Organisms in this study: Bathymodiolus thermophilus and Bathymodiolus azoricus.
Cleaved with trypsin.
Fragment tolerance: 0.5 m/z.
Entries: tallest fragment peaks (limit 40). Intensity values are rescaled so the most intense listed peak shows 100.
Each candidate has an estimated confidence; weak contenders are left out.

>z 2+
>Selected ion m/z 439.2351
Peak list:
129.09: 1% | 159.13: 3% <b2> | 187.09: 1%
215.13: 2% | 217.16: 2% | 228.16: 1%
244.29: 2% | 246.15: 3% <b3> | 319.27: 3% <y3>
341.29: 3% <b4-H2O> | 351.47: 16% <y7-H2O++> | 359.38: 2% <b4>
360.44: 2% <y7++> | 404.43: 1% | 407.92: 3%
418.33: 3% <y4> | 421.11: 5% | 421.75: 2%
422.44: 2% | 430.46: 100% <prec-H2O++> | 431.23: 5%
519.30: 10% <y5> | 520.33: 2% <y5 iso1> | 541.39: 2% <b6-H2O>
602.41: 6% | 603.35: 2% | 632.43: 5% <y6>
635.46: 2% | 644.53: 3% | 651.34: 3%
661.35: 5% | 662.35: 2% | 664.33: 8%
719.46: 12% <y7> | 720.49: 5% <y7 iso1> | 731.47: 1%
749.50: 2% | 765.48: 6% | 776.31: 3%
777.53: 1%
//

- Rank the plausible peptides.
  TGSLTVGDK (99%)

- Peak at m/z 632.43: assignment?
  The ion observed at m/z 632.43 is y6. It represents the last 6 residues (LTVGDK), charge 1+.

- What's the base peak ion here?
  At m/z 430.46 the ion is prec-H2O++, which denotes the whole peptide after loss of water.